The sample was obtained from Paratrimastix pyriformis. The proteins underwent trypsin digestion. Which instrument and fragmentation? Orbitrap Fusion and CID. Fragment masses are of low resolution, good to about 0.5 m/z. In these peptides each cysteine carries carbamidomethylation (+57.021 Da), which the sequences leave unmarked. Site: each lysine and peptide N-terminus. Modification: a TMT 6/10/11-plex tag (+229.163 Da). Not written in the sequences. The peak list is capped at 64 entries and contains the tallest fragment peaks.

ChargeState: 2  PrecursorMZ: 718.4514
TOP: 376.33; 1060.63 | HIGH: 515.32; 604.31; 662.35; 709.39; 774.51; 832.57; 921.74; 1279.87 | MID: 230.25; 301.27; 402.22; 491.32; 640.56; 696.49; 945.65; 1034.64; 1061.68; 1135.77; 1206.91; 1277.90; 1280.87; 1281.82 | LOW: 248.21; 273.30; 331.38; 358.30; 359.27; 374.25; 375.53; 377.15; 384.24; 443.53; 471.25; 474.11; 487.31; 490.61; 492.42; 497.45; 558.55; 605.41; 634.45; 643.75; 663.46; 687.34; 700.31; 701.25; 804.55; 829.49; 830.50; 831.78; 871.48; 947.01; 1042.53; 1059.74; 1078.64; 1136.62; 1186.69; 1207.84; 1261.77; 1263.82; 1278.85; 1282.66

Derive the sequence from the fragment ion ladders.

In neutral form, the 2+ precursor at m/z 718.4514 has a mass of 1434.888 Da.

Reading the y ions from the C-terminus, with water plus a proton (19.018) as the start:
y1 376.33: +357.31 = K(+229.16)
y2 491.32: +114.99 = D
y3 604.31: +112.99 = L/I
y5 774.51: +170.20 = a gap (could be A + V, or G + L/I, in either order)
y6 921.74: +147.23 = F
y7 1034.64: +112.90 = L/I
y8 1135.77: +101.13 = T
From the final y ion to the full peptide (MH+): 300.13 = A with the terminal +229.16

Beginning at a proton (1.007), read the b ions from the N-terminus:
b1 301.27: +300.26 = A with the terminal +229.16
b2 402.22: +100.95 = T
b3 515.32: +113.10 = L/I
b4 662.35: +147.03 = F
b6 832.57: +170.22 = a gap (could be A + V, or G + L/I, in either order)
b7 945.65: +113.08 = L/I
b8 1060.63: +114.98 = D
Spacing between the final b ion and MH+ minus water: 357.25 = K(+229.16)

These steps get as far as ATLF[gap 170.22]LDK, leaving the gaps open. Mass does not tell L from I, so L stands for either.

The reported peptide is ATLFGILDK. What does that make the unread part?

GI accounts for the 170.22 gap (calc. 170.106).
Total: 1434.885 Da calculated, 1434.888 Da from the precursor.

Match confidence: 99%
Annotated peaks: 376.33 y1 +K; 491.32 y2 +D; 604.31 y3 +L; 774.51 y5 +GI; 921.74 y6 +F; 1034.64 y7 +L; 1135.77 y8 +T; 301.27 b1 +A; 402.22 b2 +T; 515.32 b3 +L; 662.35 b4 +F; 832.57 b6 +GI; 945.65 b7 +L; 1060.63 b8 +D; 358.30 y1-H2O; 384.24 b2-H2O; 497.45 b3-H2O; 273.30 a1; 374.25 a2; 487.31 a3; 634.45 a4; 804.55 a6; 709.39 prec-H2O++; 377.15 y1 iso1; 492.42 y2 iso1; 605.41 y3 iso1; 663.46 b4 iso1; 1061.68 b8 iso1; 1136.62 y8 iso1